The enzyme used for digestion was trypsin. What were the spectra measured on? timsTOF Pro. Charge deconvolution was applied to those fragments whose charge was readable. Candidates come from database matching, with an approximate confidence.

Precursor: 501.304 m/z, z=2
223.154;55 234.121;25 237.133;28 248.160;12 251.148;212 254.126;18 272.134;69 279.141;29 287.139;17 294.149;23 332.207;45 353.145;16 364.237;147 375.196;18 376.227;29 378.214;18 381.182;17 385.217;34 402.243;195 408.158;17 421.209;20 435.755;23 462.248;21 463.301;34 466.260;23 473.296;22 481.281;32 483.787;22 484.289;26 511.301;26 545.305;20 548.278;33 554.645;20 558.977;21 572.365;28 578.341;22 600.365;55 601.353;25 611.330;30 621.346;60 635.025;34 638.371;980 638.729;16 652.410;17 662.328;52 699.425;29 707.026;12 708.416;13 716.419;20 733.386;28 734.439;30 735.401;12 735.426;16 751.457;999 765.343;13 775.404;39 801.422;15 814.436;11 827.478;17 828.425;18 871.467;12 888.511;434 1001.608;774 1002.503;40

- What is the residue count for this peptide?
  9 residues long.

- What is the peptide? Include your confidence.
    IHLHVLGGR: very likely
  LHIHVLGGR: long shot
I/L variants: identical fragment masses.

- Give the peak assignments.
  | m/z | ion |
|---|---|
| 223.154 | a2 |
| 237.133 | internal HV |
| 251.148 | b2 |
| 272.134 | y3-NH3 |
| 364.237 | b3 |
| 376.227 | y7++ |
| 385.217 | y4-NH3 |
| 402.243 | y4 |
| 463.301 | internal LHVL |
| 484.289 | y5-NH3 |
| 572.365 | a5 |
| 600.365 | b5 |
| 621.346 | y6-NH3 |
| 638.371 | y6 |
| 734.439 | y7-NH3 |
| 751.457 | y7 |
| 827.478 | b8 |
| 871.467 | y8-NH3 |
| 888.511 | y8 |

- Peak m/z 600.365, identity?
  Peak m/z 600.365 -> b5: the first 5 residues (IHLHV), charge 1+.